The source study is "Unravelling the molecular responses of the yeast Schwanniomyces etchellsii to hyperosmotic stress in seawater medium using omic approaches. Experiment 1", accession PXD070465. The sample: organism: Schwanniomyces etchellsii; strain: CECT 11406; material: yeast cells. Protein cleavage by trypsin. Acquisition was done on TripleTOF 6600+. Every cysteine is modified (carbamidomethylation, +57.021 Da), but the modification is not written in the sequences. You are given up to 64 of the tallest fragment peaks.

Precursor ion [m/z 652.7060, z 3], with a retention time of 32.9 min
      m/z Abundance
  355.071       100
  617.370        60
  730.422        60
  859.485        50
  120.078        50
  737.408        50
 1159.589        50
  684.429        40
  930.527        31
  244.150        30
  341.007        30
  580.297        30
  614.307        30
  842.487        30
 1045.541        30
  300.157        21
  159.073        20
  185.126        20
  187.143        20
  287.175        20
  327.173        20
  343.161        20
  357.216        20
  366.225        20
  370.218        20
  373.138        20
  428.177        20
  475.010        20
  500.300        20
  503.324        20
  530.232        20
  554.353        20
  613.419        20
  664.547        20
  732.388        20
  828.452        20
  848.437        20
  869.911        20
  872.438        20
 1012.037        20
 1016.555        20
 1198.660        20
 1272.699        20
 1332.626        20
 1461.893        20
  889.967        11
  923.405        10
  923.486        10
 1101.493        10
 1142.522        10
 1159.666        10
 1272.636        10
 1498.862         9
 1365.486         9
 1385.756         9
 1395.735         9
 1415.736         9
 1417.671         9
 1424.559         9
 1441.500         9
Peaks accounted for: y6 (617.37), y8 (859.49), y11 (1159.59), b7 (684.43), y9 (930.53), y11++ (580.30), y10 (1045.54), b2 (185.13), LND internal (343.16), y7-NH3++ (357.22), y5 (503.32), y12 (1272.70), y14 (1498.86), y13 (1385.76)
Peptide: ALTTALLLNDAELNGVSIK
Probability correct: 99%
PTMs: none; Molecular formula: C86H150N22O29; Explained intensity: 29%; Cleavages seen: 10 of 18; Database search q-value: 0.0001; Stretches of unproven order: A1-L2, T3-A5, E12-L13, G15-K19